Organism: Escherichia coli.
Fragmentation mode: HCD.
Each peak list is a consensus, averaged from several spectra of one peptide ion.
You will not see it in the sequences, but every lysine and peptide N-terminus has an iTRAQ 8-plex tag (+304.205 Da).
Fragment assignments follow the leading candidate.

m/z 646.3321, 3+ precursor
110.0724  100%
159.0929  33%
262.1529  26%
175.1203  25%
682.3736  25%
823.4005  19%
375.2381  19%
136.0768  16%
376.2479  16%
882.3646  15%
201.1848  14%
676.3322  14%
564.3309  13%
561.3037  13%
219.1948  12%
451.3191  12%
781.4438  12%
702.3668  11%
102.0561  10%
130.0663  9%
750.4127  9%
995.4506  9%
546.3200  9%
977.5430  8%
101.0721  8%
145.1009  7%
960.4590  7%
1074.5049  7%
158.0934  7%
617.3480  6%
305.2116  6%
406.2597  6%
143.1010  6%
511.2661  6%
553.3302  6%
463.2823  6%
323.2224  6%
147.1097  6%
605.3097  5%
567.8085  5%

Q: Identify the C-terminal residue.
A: Arginine [R].

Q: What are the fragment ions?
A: H immonium = 110.0724 | y1-NH3 = 158.0934 | W immonium = 159.0929 | y1 = 175.1203 | whole tag = 305.2116 | y3 = 375.2381 | b2 = 463.2823 | b3-H2O = 546.3200 | y5 = 561.3037 | b3 = 564.3309 | y6 = 676.3322 | b4 = 750.4127 | y7 = 823.4005 | y8 = 960.4590 | b6 = 977.5430 | y9 = 1074.5049

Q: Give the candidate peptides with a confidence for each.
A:
#1 ASTWLNHFDADSLR, probability 99%

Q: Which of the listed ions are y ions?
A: y1, y3, y5, y6, y7, y8 and y9.